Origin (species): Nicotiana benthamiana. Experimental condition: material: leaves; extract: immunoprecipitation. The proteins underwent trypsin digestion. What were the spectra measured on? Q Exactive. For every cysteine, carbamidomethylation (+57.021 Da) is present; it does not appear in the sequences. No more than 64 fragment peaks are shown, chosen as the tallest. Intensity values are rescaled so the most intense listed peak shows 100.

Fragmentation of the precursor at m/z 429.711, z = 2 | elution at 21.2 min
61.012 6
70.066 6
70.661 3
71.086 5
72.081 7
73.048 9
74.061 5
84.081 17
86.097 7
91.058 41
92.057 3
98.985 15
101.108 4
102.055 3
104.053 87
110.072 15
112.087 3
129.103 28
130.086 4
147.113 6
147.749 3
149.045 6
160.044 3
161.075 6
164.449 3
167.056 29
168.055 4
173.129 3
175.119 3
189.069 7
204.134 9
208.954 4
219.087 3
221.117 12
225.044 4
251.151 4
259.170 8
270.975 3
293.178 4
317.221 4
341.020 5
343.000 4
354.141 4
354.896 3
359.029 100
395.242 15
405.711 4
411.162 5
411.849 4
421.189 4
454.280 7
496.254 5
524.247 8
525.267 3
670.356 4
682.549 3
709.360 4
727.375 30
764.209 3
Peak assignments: 147.11 = y1 +K | 204.13 = y2 +G | 317.22 = y3 +L | 454.28 = y4 +H | 670.36 = y6 +SE | 727.38 = y7 +G | 189.07 = b2 +MG | 129.10 = y1-H2O | 130.09 = y1-NH3 | 709.36 = y7-H2O | 161.08 = a2 | 354.14 = internal-SEH | 411.16 = internal-GSEH | 84.08 = Imm-K-NH3 | 86.10 = Imm-L/I | 101.11 = Imm-K | 102.06 = Imm-E | 104.05 = Imm-M | 110.07 = Imm-H
What it could be:
- MGSEHLGK | confident, 99%
PTMs: none
Chemical formula: C35H59N11O12S
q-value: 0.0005
Residues the ladder does not order: S3-E4